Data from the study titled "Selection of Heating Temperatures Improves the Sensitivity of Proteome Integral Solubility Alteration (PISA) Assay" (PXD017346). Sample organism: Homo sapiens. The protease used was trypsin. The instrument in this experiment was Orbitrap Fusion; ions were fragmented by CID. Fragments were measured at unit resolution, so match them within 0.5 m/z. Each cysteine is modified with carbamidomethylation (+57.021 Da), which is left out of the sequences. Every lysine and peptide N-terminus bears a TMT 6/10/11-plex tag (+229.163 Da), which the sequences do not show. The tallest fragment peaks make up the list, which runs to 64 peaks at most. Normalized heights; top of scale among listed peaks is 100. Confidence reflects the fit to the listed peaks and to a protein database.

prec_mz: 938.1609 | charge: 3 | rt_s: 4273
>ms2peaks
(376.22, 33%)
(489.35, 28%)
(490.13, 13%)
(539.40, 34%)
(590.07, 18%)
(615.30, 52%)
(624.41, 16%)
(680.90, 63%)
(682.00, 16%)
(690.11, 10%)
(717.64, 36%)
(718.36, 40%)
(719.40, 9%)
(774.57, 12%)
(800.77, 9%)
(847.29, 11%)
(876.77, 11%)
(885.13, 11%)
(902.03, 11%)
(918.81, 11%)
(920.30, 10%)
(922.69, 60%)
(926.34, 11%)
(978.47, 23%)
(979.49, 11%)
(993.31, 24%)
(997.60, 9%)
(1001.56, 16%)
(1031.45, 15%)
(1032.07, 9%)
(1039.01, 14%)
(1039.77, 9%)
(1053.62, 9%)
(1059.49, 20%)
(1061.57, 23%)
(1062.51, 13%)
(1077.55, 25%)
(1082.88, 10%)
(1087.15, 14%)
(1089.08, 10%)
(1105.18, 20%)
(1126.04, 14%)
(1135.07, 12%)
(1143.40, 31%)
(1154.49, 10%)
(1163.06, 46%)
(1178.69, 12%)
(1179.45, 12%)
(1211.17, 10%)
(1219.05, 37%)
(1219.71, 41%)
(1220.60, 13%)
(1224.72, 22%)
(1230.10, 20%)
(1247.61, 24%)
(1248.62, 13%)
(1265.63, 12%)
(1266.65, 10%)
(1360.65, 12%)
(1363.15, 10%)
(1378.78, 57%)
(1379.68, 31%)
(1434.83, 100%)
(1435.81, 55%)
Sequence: LCTGWMVTSLPLYNDDDLLK (very strong)
PTMs: only the fixed ones | Calculated mass: 2811.4593 Da | Precursor mass error: +0.6 ppm | Intensity explained: 60% | Bond coverage: 12 of 19 | Source protein: Probable C-mannosyltransferase DPY19L4 (DPY19L4, Q7Z388) | Order not fixed by the main ion series: L1-T3, G4-W5, P11-L12, N14-D16, D17-L18
Ions assigned:
- 376.22: y1
- 489.35: y2
- 539.40: b7++
- 680.90: b10-H2O++
- 690.11: b10++
- 717.64: y4
- 718.36: y10++
- 774.57: y11++
- 847.29: b5
- 876.77: b13++
- 978.47: b6
- 979.49: b6 M+1
- 1059.49: b7-H2O
- 1061.57: y7
- 1062.51: y7 M+1
- 1077.55: b7
- 1105.18: y17++
- 1163.06: b18++
- 1178.69: b8
- 1219.05: b19++
- 1224.72: y8
- 1247.61: b9-H2O
- 1248.62: b9-H2O M+1
- 1265.63: b9
- 1266.65: b9 M+1
- 1360.65: b10-H2O
- 1378.78: b10
- 1379.68: b10 M+1
- 1434.83: y10
- 1435.81: y10 M+1